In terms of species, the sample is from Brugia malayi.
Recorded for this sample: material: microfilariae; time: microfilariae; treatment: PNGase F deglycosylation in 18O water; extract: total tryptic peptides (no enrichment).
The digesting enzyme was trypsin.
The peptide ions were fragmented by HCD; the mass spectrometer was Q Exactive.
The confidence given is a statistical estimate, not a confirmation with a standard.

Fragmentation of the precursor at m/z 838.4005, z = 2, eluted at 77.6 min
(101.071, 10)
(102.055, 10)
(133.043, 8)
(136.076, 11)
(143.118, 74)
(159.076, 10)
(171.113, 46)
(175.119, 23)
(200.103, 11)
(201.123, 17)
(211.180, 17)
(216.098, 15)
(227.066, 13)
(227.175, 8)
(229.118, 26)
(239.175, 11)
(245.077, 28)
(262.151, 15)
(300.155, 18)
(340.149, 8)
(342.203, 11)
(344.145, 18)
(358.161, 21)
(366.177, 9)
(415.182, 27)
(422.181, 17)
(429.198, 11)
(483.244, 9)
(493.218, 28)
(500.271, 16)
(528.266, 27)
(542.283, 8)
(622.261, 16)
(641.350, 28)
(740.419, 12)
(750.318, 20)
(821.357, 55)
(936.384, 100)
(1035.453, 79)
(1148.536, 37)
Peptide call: AVEDLLVDAQEAC(cam)SR (confidence 99%)
PTMs: carbamidomethylation on C13
Formula: C68H114N20O27S
Calculated monoisotopic mass: 1674.7883 Da
Cleavages seen: 13 of 14
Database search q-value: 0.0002
Source protein: BMA-TLN-1, isoform a (bma-tln-1, A0A0J9Y905)
Residues: 773-787
Protein's organism: Brugia malayi
Measured neutral mass: 1674.786 Da
Marked peaks: immonium Q at 101.07, immonium E at 102.06, immonium C(cam) at 133.04, a2 at 143.12, b2 at 171.11, y1 at 175.12, int(AQ) at 200.10, int(VE-CO) at 201.12, int(ED-H2O) at 227.07, int(LL) at 227.18, int(VE) at 229.12, int(ED) at 245.08, y2 at 262.15, b3 at 300.16, int(EDL-H2O) at 340.15, int(DLL) at 342.20, int(VED) at 344.15, int(EDL) at 358.16, b4 at 415.18, y3 at 422.18, y4 at 493.22, a5 at 500.27, b5 at 528.27, y5 at 622.26, b6 at 641.35, b7 at 740.42, y6 at 750.32, y7 at 821.36, y8 at 936.38, y9 at 1035.45, y10 at 1148.54